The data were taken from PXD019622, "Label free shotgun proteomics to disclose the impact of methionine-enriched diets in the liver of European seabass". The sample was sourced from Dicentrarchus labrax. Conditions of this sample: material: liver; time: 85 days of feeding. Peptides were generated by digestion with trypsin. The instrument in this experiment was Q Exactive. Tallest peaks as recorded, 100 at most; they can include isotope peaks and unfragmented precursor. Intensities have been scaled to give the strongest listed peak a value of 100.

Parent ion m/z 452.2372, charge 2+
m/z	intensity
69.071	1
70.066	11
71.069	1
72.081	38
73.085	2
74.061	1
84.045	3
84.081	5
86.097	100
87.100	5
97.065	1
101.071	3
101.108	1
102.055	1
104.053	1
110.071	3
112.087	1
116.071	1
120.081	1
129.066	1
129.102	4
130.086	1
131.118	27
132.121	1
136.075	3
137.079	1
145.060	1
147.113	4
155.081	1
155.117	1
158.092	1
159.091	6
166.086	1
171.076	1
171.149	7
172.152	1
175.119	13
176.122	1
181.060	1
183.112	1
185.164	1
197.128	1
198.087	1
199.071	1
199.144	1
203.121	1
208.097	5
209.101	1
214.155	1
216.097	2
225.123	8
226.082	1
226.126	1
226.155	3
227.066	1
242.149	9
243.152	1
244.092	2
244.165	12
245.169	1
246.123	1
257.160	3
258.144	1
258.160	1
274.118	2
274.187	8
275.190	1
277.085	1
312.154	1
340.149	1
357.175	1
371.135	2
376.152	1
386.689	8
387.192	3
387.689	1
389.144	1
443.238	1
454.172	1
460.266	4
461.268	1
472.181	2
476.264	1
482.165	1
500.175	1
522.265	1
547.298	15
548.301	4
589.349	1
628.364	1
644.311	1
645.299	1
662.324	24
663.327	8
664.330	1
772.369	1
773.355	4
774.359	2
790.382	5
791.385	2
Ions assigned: {"175.119": "y1 +R", "274.187": "y2 +V", "460.266": "y3 +W", "547.298": "y4 +S", "662.324": "y5 +D", "790.382": "y6 +Q", "242.149": "b2 +LQ", "357.175": "b3 +D", "158.092": "y1-NH3", "257.160": "y2-NH3", "644.311": "y5-H2O", "645.299": "y5-NH3", "772.369": "y6-H2O", "773.355": "y6-NH3", "386.689": "y6-H2O^2+", "225.123": "b2-NH3", "340.149": "b3-NH3", "214.155": "a2", "216.097": "QD-CO internal", "244.092": "QD internal", "246.123": "SW-CO internal", "274.118": "SW internal", "371.135": "DSW-H2O internal", "389.144": "DSW internal", "72.081": "imm V", "84.045": "imm Q-NH3", "86.097": "imm L/I", "101.071": "imm Q", "112.087": "imm R-NH3", "159.091": "imm W", "73.085": "imm V isotope", "87.100": "imm L/I isotope", "176.122": "y1 isotope", "226.126": "b2-NH3 isotope", "243.152": "b2 isotope", "275.190": "y2 isotope", "387.192": "y6-H2O^2+ isotope", "461.268": "y3 isotope", "548.301": "y4 isotope", "663.327": "y5 isotope", "664.330": "y5 2nd isotope", "774.359": "y6-NH3 isotope", "791.385": "y6 isotope"}
Suggested sequence: LQDSWVR
Match confidence: 0.99
Not ruled out: none in contention
Modified residues: none | Calculated mass: 902.4610 Da | Mass error: -1.3 ppm | Intensity explained: 71% | Backbone bonds with an ion: 6 of 6 | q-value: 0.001 | Stretches of unproven order: none